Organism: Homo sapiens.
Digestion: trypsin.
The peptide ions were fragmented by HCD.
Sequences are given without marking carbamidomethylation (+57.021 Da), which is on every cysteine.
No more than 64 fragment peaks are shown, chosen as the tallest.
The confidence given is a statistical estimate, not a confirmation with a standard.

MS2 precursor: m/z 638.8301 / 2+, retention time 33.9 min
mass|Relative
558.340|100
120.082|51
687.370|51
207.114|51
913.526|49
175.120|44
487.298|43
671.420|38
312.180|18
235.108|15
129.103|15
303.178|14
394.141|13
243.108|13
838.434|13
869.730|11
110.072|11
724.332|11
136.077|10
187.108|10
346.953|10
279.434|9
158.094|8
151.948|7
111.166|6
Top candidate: SFQ(+0.98)NQIAAIQR
How sure: 0.50
Could also be: SFQNQIAAIQR selected as M+1 0.35
From protein: Integrator complex subunit 1 (INTS1, Q8N201)
Position in protein: 577-587
Observed mass: 1275.646 Da
Identified fragments for the leading candidate: 120.08 = immonium F; 158.09 = y1-NH3; 175.12 = y1; 207.11 = a2; 235.11 = b2; 243.11 = NQ internal; 303.18 = y2; 487.30 = y4; 558.34 = y5; 671.42 = y6; 913.53 = y8